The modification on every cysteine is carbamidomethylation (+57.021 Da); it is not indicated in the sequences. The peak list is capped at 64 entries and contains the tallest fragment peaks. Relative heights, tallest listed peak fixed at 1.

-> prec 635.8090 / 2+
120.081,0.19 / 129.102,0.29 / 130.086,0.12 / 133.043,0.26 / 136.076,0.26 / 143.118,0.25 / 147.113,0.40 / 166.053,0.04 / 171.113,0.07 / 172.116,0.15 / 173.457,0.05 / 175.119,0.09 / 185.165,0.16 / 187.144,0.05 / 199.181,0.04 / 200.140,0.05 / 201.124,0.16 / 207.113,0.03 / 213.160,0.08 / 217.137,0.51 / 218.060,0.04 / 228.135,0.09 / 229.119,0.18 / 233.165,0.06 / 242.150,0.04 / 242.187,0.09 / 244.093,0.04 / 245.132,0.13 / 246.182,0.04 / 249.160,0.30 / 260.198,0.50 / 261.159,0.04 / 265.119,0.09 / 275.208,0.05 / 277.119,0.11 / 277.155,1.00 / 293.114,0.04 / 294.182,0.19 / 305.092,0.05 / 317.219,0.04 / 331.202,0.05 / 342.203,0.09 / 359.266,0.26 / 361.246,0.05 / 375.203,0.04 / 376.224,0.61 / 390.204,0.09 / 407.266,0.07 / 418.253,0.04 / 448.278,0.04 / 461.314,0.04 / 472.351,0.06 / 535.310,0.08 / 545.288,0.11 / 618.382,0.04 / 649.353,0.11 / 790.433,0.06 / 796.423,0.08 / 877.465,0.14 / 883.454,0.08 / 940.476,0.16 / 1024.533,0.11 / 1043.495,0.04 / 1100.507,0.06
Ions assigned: 147.113 y1 +K, 260.198 y2 +L, 361.246 y3 +T, 448.278 y4 +S, 535.310 y5 +S, 649.353 y6 +N, 796.423 y7 +F, 883.454 y8 +S, 940.476 y9 +G, 1100.507 y10 +C, 171.113 b2 +GL, 129.102 y1-H2O, 130.086 y1-NH3, 242.187 y2-H2O, 390.204 y7-NH3++, 143.118 a2, 305.092 internal CGS, 120.081 imm F, 133.043 imm C(cam)
Top candidate: GLCGSFNSSTLK [99%]
PTMs: only the fixed ones
Formula: C53H87N15O19S
Theoretical neutral mass: 1269.6023 Da
Explained intensity: 33%
Backbone bonds with an ion: 10 of 11
Organism: Fusobacterium nucleatum
Precursor neutral mass: 1269.603 Da
Apparently also in the isolation window: MLFSGDETLKK, 2+, precursor 634.83. Ions: 245.132 b2, 275.208 y2, 618.382 y5, 790.433 y7, 877.465 y8, 1024.533 y9

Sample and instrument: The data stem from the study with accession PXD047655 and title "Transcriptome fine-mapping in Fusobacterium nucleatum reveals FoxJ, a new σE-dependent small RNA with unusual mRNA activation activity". The sample material stems from Fusobacterium nucleatum subsp. nucleatum ATCC 23726. Sample details: strain: ATCC 23726; material: cells; genome: NZ_CP028109.1. Peptides were produced with trypsin as the protease. Data were collected with HCD fragmentation on Orbitrap Fusion.